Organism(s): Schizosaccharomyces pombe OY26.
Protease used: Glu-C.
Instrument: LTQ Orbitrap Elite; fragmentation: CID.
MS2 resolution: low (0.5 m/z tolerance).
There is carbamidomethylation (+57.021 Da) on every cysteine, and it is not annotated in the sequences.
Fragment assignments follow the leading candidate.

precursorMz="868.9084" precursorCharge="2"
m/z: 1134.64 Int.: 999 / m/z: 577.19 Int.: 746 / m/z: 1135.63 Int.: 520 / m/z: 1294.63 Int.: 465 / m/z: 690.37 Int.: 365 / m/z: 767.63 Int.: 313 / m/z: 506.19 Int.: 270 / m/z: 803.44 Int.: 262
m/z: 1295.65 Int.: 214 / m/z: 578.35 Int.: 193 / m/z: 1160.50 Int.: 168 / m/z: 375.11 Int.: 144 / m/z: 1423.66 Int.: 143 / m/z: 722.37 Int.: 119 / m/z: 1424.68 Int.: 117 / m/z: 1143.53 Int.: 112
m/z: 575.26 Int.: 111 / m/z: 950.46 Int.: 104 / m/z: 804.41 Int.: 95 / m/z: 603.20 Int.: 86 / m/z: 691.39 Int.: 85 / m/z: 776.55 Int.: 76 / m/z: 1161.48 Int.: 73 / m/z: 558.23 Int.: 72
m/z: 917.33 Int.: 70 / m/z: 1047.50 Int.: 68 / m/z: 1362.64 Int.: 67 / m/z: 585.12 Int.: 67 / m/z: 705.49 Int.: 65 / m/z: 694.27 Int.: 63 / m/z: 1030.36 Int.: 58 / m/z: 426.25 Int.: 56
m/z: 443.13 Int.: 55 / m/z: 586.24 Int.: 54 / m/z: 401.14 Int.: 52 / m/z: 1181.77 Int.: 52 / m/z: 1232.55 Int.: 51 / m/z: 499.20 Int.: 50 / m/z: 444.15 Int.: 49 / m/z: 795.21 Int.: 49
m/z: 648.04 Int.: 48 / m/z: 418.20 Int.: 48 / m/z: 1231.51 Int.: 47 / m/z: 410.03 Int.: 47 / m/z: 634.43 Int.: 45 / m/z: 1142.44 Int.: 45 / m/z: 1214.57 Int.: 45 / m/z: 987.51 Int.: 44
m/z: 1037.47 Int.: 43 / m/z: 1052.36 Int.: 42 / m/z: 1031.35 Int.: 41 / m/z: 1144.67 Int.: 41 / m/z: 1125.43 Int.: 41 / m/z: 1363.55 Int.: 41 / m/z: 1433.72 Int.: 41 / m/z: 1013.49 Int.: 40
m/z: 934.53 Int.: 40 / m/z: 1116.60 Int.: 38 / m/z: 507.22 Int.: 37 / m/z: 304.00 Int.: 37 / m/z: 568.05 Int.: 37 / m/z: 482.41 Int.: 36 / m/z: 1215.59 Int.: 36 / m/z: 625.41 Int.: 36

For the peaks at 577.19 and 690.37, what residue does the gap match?
Here the gap is 113.18, a match for leucine or isoleucine (L/I) with its residue mass of 113.08.

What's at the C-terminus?
Glutamate, i.e. E.

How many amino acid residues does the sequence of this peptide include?
Peptide length = 15 residues.

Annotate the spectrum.
375.11 y3, 506.19 y4, 577.19 y5, 690.37 y6, 803.44 y7, 950.46 y8, 1037.47 y9, 1134.64 y10, 1294.63 y11, 1423.66 y12, 776.55 y13++, 443.13 b4, 603.20 b5, 1047.50 b9, 1160.50 b10, 1231.51 b11, 1362.64 b12, 1433.72 b13, 1116.60 y10-H2O, 767.63 y13-H2O++, 426.25 b4-NH3, 585.12 b5-H2O, 917.33 b8-NH3, 1030.36 b9-NH3, 1142.44 b10-H2O, 1143.53 b10-NH3, 1214.57 b11-NH3, 575.26 a5, 507.22 y4 13C, 578.35 y5 13C, 691.39 y6 13C, 804.41 y7 13C, 1031.35 b9-NH3 13C, 1135.63 y10 13C, 1144.67 b10-NH3 13C, 1161.48 b10 13C, 1215.59 b11-NH3 13C, 1295.65 y11 13C, 1363.55 b12 13C, 1424.68 y12 13C

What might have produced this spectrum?
ANQECPSFLIAMARE [0.99]

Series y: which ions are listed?
y3, y4, y5, y6, y7, y8, y9, y10, y11, y12 and y13.

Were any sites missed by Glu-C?
Missed cleavage count: 1; located after E4.